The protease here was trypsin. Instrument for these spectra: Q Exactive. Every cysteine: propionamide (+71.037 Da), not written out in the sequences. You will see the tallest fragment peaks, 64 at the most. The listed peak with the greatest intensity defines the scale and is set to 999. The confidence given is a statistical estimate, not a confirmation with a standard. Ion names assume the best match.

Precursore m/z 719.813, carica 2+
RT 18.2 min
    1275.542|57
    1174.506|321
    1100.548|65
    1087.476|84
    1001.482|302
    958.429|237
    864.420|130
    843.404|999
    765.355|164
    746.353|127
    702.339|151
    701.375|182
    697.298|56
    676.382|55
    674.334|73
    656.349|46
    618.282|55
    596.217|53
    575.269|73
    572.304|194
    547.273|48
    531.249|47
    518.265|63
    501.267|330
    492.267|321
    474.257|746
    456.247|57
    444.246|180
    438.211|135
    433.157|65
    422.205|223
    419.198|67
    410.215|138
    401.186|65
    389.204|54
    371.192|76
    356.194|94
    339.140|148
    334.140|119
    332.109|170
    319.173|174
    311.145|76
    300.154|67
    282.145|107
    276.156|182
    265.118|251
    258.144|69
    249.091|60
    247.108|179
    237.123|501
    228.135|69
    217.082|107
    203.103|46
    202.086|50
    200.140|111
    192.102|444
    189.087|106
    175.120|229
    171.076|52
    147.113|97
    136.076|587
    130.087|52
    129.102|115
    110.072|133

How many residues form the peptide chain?
13 residues.

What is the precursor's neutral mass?
That works out to 1437.611 Da: (m/z − 1.00728) × 2.

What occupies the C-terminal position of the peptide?
Lysine, i.e. K.

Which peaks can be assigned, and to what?
147.113  y1 +K
276.156  y2 +E
444.246  y4 +PA
501.267  y5 +G
572.304  y6 +A
746.353  y7 +C
843.404  y8 +P
422.205  y8^2+
958.429  y9 +D
1087.476  y10 +E
1174.506  y11 +S
1275.542  y12 +T
265.118  b2 +YT
596.217  b5 +SED
129.102  y1-18
130.087  y1-17
258.144  y2-18
247.108  b2-18
334.140  b3-18
237.123  a2
171.076  TS-18 internal
189.087  TS internal
217.082  SE internal
332.109  SED internal
433.157  TSED internal
136.076  imm. Y

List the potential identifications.
YTSEDPCAGPAEK
Match confidence: near certain, 99%

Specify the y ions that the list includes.
y1, y2, y4, y5, y6, y7, y8, y9, y10, y11 and y12.

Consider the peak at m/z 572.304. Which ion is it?
The signal at m/z 572.304 corresponds to y6, namely the last 6 residues (AGPAEK), charge 1+.

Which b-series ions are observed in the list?
b2 and b5.